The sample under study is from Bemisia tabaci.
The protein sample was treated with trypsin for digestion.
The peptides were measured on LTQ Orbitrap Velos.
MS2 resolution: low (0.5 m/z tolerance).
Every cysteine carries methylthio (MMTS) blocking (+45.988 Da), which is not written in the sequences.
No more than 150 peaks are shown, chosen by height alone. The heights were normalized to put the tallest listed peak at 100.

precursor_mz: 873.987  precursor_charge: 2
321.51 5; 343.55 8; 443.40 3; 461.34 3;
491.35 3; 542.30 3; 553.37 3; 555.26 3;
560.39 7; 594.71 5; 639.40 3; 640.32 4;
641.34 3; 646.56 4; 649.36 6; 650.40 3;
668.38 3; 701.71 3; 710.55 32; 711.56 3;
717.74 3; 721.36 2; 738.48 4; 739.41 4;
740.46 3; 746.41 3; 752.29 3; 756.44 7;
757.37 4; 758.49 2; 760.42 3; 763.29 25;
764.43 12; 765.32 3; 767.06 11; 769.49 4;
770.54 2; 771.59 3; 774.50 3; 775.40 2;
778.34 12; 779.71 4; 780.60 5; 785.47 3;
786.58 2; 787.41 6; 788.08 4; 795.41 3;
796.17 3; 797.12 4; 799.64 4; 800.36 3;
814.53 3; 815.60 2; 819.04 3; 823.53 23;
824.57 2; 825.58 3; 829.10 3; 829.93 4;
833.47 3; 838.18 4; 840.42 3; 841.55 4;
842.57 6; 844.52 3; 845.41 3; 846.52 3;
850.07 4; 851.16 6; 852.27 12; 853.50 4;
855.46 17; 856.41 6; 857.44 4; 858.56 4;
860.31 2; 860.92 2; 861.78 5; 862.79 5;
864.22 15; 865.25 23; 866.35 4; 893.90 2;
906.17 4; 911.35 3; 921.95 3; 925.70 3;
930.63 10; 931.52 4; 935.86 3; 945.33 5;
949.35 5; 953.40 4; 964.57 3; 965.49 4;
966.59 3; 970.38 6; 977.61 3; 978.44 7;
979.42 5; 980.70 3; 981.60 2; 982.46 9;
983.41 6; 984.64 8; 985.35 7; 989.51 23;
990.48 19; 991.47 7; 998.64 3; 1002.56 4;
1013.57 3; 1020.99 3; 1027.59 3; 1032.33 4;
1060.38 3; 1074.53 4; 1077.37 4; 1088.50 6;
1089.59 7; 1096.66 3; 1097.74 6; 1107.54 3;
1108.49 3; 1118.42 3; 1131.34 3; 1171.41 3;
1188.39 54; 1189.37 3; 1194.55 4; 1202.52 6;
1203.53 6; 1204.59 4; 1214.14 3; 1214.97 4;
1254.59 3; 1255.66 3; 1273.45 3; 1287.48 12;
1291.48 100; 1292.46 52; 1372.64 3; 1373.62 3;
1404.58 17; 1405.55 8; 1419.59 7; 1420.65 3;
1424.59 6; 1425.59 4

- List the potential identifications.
  TLIKPSELPFYDPVK
Conf.: 0.99

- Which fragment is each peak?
  m/z 640.32: b6+
m/z 710.55: y12++
m/z 752.29: b7-NH3+
m/z 767.06: y13++
m/z 823.53: y14++
m/z 978.44: y8+
m/z 1194.55: y10+
m/z 1291.48: y11+
m/z 1292.46: y11+ M+1
m/z 1404.58: b12+
m/z 1405.55: b12+ M+1
m/z 1419.59: y12+
m/z 1420.65: y12+ M+1

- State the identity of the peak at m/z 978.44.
  m/z 978.44 is due to y8+, that is, the last 8 residues (LPFYDPVK), charge 1+.